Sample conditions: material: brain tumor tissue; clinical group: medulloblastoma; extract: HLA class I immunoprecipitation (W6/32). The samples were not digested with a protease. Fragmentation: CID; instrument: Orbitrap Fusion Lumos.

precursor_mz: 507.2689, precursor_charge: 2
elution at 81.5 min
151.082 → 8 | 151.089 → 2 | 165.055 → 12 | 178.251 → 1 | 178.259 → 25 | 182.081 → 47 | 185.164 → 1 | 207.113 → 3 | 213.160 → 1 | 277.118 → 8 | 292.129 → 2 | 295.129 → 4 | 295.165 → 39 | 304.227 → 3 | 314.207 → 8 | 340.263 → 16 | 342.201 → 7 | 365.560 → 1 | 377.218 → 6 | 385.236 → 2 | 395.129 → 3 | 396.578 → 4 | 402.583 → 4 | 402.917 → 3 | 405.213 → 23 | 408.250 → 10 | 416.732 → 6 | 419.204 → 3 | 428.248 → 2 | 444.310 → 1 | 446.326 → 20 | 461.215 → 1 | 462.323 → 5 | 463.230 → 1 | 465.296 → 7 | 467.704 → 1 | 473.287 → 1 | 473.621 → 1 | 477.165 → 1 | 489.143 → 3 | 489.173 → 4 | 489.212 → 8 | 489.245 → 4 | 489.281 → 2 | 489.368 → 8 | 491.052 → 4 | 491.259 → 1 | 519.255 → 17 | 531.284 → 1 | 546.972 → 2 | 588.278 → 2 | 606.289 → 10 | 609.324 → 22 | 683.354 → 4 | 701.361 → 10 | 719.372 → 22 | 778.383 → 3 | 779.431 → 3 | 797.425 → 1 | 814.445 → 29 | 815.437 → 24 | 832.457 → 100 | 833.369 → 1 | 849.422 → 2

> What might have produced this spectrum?
SFGINSILY - 0.99

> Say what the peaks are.
y1+ 182.081
a2+ 207.113
b3+ 292.129
y2+ 295.165
SIL internal 314.207
a4+ 377.218
b4+ 405.213
y3+ 408.250
INSI internal 428.248
a5+ 491.259
b5+ 519.255
b6-H2O+ 588.278
b6+ 606.289
y5+ 609.324
b7-H2O+ 701.361
b7+ 719.372
y7+ 779.431
b8-H2O+ 814.445
b8-NH3+ 815.437
b8+ 832.457

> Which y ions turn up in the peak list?
y1, y2, y3, y5 and y7.

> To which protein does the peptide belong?
Mitotic spindle assembly checkpoint protein MAD2A (MAD2L1, Q13257), residues 25 to 33.

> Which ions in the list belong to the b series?
b3, b4, b5, b6, b7 and b8.

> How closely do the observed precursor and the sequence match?
Taking 507.2687 as the calculated m/z, the error equals +0.3 ppm.